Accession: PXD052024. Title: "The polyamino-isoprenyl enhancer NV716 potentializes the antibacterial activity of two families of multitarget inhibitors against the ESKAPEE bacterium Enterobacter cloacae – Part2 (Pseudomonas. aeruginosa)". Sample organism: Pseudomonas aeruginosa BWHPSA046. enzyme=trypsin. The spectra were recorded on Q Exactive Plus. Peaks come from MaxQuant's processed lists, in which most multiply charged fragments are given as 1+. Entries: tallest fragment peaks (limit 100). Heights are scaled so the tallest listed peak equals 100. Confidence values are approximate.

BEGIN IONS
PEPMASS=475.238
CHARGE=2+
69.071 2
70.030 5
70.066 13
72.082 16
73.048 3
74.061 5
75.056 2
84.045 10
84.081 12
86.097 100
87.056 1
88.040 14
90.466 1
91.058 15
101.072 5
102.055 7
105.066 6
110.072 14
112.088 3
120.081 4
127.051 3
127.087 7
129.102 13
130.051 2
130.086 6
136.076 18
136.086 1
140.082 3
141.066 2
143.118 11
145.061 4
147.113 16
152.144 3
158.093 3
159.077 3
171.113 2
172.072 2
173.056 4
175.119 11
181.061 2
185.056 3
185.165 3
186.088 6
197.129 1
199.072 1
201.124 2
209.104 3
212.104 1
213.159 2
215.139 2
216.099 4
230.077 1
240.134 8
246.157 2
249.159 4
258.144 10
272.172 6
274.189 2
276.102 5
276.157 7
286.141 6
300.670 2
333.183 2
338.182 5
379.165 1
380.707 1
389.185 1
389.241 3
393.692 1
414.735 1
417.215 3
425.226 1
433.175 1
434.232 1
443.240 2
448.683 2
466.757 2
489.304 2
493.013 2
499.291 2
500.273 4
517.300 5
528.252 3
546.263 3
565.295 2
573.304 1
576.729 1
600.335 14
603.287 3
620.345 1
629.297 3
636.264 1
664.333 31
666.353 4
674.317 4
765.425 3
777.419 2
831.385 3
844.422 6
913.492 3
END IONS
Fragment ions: 147.11 -> y1+, 276.16 -> y2+, 389.24 -> y3+, 517.30 -> y4+, 664.33 -> y5+, 777.42 -> y6+, 173.06 -> b2+, 286.14 -> b3+, 433.18 -> b4+, 674.32 -> b6+, 129.10 -> y1-H2O+, 130.09 -> y1-NH3+, 499.29 -> y4-H2O+, 500.27 -> y4-NH3+, 600.34 -> y5-CH4SO+, 88.04 -> a1+, 145.06 -> a2+, 258.14 -> a3+, 443.24 -> parent-CH4SO++, 389.19 -> internal IM(+15.99)Q, 84.05 -> immonium E-H2O, 84.08 -> immonium K-NH3, 86.10 -> immonium L/I, 101.07 -> immonium Q, 102.06 -> immonium E
Assignment: DGIM(+15.99)QLEK (prob. 99%)
Modified residues: oxidation on M4 | Elemental formula: C39H68N10O15S | Cleavages seen: 6 of 7 | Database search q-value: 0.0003 | Protein match: Pterin-4-alpha-carbinolamine dehydratase (phhB, P43335) | Protein positions: 40-47 | Measured neutral mass: 948.461 Da